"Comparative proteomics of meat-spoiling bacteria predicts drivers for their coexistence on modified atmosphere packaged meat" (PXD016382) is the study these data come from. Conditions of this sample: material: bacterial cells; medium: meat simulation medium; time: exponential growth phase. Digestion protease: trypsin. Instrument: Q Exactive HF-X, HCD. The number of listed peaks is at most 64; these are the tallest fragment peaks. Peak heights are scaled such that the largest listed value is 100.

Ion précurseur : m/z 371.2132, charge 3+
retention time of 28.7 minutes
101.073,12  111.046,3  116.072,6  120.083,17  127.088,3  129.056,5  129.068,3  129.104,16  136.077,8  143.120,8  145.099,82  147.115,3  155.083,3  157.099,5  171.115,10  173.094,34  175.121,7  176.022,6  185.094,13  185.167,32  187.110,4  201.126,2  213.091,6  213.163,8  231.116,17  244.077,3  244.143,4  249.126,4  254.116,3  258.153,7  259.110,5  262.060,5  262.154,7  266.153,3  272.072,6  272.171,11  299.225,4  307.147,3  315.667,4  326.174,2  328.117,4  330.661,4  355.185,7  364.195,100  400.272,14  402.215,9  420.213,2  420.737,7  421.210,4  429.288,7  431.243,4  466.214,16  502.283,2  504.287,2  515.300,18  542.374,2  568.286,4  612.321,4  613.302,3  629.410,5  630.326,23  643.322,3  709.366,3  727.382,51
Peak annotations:
y1 175.12
y3 400.27
y4 515.30
y4++ 258.15
y5 630.33
y5++ 315.67
y6 727.38
y6++ 364.20
y7++ 420.74
b2 173.09
y5-H2O 612.32
y5-NH3 613.30
y6-H2O 709.37
y6-H2O++ 355.19
b2-H2O 155.08
a2 145.10
internal AV-CO 143.12
internal AV 171.12
internal PN[+0.9840]-CO 185.09
internal VI-CO 185.17
internal PN[+0.9840] 213.09
internal VI 213.16
internal IPN[+0.9840] 326.17
internal PN[+0.9840]D 328.12
Suggested sequence: TAVIPN[+0.9840]DKPR
Match confidence: firm, 99%
Monoisotopic mass: 1110.6033 Da; Precursor error: +13.0 ppm; Matched intensity: 66%; Backbone bonds with an ion: 7 of 9; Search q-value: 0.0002; Residues whose order the peaks leave open: T1-A2, K8-P9